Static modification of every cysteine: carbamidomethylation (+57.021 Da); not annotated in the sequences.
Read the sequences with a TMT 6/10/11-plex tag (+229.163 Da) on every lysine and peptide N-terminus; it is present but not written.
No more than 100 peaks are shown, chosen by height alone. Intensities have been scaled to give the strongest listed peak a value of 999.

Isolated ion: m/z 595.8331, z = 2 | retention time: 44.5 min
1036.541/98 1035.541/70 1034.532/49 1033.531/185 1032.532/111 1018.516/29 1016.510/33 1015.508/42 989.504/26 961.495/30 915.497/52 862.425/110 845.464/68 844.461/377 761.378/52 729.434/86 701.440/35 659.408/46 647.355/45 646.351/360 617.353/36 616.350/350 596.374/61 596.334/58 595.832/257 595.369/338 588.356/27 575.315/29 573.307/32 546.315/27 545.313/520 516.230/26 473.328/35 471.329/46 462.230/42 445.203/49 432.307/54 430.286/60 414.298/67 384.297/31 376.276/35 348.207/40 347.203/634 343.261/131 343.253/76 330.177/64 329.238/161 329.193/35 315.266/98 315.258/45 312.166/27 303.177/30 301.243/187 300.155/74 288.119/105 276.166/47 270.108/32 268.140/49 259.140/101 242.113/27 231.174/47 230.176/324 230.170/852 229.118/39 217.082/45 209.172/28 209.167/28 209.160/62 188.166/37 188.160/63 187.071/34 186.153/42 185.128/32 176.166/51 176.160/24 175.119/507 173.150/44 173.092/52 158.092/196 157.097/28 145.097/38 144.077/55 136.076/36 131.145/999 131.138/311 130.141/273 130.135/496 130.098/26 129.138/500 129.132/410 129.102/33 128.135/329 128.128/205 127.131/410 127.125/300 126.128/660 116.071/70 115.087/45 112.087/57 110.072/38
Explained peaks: 175.119 y_1 +R, 276.166 y_2 +T, 347.203 y_3 +A, 462.230 y_4 +N[Deamidated], 575.315 y_5 +L, 646.351 y_6 +A, 761.378 y_7 +D, 862.425 y_8 +T, 329.238 b_1 +V, 430.286 b_2 +T, 545.313 b_3 +D, 616.350 b_4 +A, 729.434 b_5 +L, 844.461 b_6 +N[Deamidated], 915.497 b_7 +A, 158.092 y_1-NH3, 259.140 y_2-NH3, 329.193 y_3-H2O, 330.177 y_3-NH3, 445.203 y_4-NH3, 301.243 a_1, 588.356 a_4, 701.440 a_5, 595.832 prec²⁺, 145.097 internal-AT-CO, 173.092 internal-AT, 185.128 internal-AL, 187.071 internal-DA, 217.082 internal-TD, 229.118 internal-LN[Deamidated], 270.108 internal-TDA-H2O, 288.119 internal-TDA, 300.155 internal-DAL, 112.087 imm. R-NH3, 230.170 cleaved tag, 126.128 tag reporter, 127.125 tag reporter, 127.131 tag reporter, 128.128 tag reporter, 128.135 tag reporter, 129.132 tag reporter, 129.138 tag reporter, 130.135 tag reporter, 130.141 tag reporter, 131.138 tag reporter, 131.145 tag reporter, 231.174 cleaved tag+i, 348.207 y_3+i, 546.315 b_3+i, 596.334 prec²⁺+i, 617.353 b_4+i, 647.355 y_6+i, 845.464 b_6+i
Match: VTDALN[Deamidated]ATR
Certainty: high, 99%
Formula: C47[13C]4H88N13[15N]O18
Calculated mass: 1189.6506 Da
Intensity explained: 79%
Protein match: 60 kDa heat shock protein, mitochondrial (HSPD1, P10809)
Location: 421-429
Organism: Homo sapiens
Residues whose order the peaks leave open: none

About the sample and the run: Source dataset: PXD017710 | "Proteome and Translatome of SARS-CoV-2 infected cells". Taxon: Homo sapiens. The sample: run type: fraction series; material: cells; fraction: 2. The peptides result from digestion with trypsin. Peptides were fragmented with HCD and the spectra were recorded on Q Exactive HF.